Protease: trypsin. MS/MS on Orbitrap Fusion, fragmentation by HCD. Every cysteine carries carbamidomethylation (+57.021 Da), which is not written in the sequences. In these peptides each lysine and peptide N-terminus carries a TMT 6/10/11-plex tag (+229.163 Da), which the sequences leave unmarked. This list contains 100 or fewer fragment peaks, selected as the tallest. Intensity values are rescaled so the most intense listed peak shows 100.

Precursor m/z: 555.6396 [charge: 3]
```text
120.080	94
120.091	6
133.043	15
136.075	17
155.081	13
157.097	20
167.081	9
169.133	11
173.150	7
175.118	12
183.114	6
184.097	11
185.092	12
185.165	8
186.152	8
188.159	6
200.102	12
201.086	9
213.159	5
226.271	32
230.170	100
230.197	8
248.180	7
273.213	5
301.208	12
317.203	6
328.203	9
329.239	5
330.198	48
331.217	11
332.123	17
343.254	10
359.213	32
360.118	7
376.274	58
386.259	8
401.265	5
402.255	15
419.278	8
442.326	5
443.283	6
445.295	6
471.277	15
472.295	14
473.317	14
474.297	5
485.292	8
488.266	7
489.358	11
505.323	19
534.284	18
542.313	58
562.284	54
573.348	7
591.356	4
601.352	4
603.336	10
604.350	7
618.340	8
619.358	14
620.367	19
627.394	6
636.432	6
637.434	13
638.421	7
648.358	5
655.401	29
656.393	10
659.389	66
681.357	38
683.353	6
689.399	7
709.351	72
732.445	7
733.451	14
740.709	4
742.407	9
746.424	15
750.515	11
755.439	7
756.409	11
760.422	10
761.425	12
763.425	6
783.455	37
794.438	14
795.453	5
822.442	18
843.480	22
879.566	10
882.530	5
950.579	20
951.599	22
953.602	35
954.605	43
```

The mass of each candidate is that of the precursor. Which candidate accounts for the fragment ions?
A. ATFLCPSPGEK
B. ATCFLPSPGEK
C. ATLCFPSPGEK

(B)
Matched b and y fragment ions: 9 for A, 11 for B and 9 for C.

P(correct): 0.99
Labelled peaks:
* 376.274 = y(1)
* 505.323 = y(2)
* 659.389 = y(4)
* 330.198 = y(4)++
* 746.424 = y(5)
* 843.480 = y(6)
* 301.208 = b(1)
* 402.255 = b(2)
* 562.284 = b(3)
* 709.351 = b(4)
* 822.442 = b(5)
* 273.213 = a(1)
* 534.284 = a(3)
* 681.357 = a(4)
* 794.438 = a(5)
* 120.080 = immonium F
* 133.043 = immonium C(cam)
* 230.170 = tag ion